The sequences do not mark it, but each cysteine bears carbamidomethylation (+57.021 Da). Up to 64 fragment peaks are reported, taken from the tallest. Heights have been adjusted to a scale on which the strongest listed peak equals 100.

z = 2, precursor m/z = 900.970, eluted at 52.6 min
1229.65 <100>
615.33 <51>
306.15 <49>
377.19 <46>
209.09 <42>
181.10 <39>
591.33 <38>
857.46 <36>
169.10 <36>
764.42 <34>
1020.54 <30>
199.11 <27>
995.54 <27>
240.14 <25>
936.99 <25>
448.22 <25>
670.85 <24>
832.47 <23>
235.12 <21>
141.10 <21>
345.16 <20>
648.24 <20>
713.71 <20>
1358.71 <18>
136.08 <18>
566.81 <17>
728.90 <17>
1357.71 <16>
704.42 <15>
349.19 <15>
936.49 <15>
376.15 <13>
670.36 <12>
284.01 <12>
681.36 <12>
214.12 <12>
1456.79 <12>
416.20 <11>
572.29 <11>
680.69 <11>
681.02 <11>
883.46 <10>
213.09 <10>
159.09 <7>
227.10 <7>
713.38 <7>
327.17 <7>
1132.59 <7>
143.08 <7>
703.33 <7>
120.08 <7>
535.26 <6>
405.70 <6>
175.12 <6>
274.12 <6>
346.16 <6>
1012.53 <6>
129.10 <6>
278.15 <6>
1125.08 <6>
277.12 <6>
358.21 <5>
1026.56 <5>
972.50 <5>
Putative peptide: SWAVQPHYQLPTAFR [99%]
Modified residues: none | Monoisotopic mass: 1799.9107 Da | Explained intensity: 52% | Cleavages seen: 11 of 14 | Species: Homo sapiens | Residues the ladder does not order: P11-F14
Ion assignments: 120.08 = immonium F, 136.08 = immonium Y, 159.09 = immonium W, 175.12 = y1, 181.10 = internal PT-H2O, 199.11 = internal PT, 235.12 = internal PH, 274.12 = b2, 345.16 = b3, 566.81 = y9++, 572.29 = b5, 591.33 = y5, 615.33 = y10++, 670.36 = y11-H2O++, 670.85 = y11-NH3++, 704.42 = y6, 728.90 = y12++, 764.42 = y13++, 832.47 = y7, 857.46 = y14++, 995.54 = y8, 1132.59 = y9, 1229.65 = y10, 1357.71 = y11, 1358.71 = y11 13C, 1456.79 = y12

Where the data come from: This sample is of Homo sapiens origin. Fragmentation: HCD.